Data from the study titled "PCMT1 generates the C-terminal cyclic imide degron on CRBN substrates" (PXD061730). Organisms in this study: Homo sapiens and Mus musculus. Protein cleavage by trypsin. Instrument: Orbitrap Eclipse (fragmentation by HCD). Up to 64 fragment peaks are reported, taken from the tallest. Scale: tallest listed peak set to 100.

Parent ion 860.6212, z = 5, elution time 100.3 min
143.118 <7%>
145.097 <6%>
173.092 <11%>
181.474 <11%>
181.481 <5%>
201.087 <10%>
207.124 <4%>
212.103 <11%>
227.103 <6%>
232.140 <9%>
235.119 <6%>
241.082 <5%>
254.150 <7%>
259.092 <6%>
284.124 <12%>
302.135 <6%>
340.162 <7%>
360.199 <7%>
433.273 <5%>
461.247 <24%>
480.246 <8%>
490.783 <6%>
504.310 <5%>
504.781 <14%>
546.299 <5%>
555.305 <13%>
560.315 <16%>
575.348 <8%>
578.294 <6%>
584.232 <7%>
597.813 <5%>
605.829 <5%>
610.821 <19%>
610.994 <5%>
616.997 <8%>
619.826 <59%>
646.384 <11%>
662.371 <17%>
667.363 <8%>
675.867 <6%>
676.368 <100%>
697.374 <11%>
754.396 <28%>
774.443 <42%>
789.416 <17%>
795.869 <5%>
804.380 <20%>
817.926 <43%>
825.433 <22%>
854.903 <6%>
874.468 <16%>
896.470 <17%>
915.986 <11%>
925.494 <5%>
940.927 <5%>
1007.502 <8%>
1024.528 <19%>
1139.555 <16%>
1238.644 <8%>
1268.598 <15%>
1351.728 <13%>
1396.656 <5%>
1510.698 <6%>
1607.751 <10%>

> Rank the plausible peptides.
[TMTpro]-QAAAQPHTEIPEGITAEEAGIGDTPNQEDQAAGHVTQGR
P(correct): 99%
Not ruled out: none in contention

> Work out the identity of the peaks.
232.140 is y2+, 360.199 is y3+, 461.247 is y4+, 560.315 is y5+, 697.374 is y6+, 754.396 is y7+, 825.433 is y8+, 896.470 is y9+, 1024.528 is y10+, 1139.555 is y11+, 1268.598 is y12+, 1396.656 is y13+, 1510.698 is y14+, 1607.751 is y15+, 804.380 is y15++, 854.903 is y16++, 940.927 is y18++, 433.273 is b1+, 504.310 is b2+, 575.348 is b3+, 646.384 is b4+, 774.443 is b5+, 504.781 is b7++, 555.305 is b8++, 1238.644 is b9+, 619.826 is b9++, 1351.728 is b10+, 676.368 is b10++, 789.416 is b12++, 817.926 is b13++, 874.468 is b14++, 1007.502 is y10-NH3+, 795.869 is y15-NH3++, 546.299 is b8-H2O++, 610.821 is b9-H2O++, 667.363 is b10-H2O++, 915.986 is b15-H2O++, 145.097 is internal TA-CO, 173.092 is internal TA, 201.087 is internal AE, 207.124 is internal PH-CO, 212.103 is internal PN, 227.103 is internal PE, 235.119 is internal PH, 241.082 is internal EE-H2O, 259.092 is internal EE, 284.124 is internal PEG, 302.135 is internal TAE, 340.162 is internal PNQ, 578.294 is internal PHTEI, 584.232 is internal PNQED

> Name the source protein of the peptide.
Microtubule-associated protein tau (Mapt, P10637, Mus musculus), residues 77 to 115.

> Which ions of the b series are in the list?
b1, b2, b3, b4, b5, b7, b8, b9, b10, b12, b13 and b14.

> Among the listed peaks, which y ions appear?
y2, y3, y4, y5, y6, y7, y8, y9, y10, y11, y12, y13, y14, y15, y16 and y18.